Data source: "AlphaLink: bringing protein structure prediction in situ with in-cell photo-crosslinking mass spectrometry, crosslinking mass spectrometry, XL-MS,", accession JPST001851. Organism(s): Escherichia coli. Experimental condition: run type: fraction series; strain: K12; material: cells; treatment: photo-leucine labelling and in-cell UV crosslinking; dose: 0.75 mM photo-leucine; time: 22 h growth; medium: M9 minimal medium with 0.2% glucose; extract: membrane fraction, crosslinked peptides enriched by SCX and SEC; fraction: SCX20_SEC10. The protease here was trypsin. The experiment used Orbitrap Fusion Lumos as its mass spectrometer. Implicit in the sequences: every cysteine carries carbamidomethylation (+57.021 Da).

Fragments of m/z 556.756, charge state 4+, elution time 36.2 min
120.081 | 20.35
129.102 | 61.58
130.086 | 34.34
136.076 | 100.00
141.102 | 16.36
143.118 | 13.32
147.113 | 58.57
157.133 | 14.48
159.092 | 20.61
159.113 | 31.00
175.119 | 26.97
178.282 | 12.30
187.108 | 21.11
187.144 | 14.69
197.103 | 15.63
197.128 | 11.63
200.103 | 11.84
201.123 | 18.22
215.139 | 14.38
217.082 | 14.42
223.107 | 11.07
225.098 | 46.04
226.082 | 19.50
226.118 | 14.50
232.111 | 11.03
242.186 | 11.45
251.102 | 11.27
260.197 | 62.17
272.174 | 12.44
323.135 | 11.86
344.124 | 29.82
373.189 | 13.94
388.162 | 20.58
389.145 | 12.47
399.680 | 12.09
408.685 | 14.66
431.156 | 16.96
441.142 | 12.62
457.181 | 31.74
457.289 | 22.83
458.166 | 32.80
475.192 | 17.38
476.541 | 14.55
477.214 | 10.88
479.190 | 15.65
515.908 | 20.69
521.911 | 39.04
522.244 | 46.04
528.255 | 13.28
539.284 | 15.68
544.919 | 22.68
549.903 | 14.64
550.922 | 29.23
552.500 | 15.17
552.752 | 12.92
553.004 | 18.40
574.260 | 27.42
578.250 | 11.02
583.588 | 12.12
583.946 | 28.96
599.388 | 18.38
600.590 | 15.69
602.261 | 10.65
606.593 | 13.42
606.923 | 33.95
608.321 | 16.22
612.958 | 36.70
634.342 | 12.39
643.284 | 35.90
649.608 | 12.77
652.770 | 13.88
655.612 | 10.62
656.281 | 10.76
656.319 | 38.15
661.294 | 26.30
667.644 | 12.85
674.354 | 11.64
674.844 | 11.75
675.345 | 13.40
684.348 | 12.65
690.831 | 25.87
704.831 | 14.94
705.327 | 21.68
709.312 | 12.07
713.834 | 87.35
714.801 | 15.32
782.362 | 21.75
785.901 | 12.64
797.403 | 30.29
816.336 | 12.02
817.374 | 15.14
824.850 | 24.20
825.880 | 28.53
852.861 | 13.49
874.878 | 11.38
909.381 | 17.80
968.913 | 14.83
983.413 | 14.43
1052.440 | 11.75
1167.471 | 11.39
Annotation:
y1	147.11
y2	260.20
y6	634.34
y7	797.40
y11^2	656.32
b2	226.08
b3	389.15
b12^3	476.54
b14^3	549.90
b15^2	874.88
b15^3	583.59
b17^3	655.61
y1-18	129.10
y1-17	130.09
y2-18	242.19
y12-17^2	704.83
b4-18	458.17
b16-18^2	909.38
precursor-17^4	552.50
imm Y	136.08
imm W	159.09
precursor-17^4+i	552.75
precursor-17^4+2i	553.00
y12-17^2+i	705.33
Potential peptides:
#1 [Gln->pyro-Glu]-QNYSVSHNGRWDYGTSELK | 99%
Mods: cyclisation to pyroglutamate on the N-terminus
Chemical formula: C97H138N28O33
Explained intensity: 31%
Bond coverage: 9 of 18
Protein's organism: Escherichia coli
Residues whose order the peaks leave open: Q1-N2, S4-N8, G9-D12, S16-E17